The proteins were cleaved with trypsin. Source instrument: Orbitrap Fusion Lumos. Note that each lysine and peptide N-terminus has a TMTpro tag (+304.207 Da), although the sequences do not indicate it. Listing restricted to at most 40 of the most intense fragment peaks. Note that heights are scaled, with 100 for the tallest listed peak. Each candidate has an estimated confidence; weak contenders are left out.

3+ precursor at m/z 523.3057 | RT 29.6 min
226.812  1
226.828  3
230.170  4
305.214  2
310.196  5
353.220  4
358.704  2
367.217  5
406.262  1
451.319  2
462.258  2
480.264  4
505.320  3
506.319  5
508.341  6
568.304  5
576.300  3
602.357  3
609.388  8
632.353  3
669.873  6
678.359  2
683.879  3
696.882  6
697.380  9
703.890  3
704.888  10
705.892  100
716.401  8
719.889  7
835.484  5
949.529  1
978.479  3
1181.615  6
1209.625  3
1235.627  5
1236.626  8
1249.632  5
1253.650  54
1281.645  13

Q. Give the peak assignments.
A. 451.319 [y1], 508.341 [y2], 609.388 [y3], 835.484 [y5], 949.529 [y6], 406.262 [b1], 310.196 [b3^2], 367.217 [b4^2], 480.264 [b6^2], 602.357 [b3-17], 716.401 [b4-17], 358.704 [b4-17^2], 305.214 [tag ion]

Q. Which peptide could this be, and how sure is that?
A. TGRNPQ[+0.9840]TGK 98%

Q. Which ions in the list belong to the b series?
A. b1, b3, b4 and b6.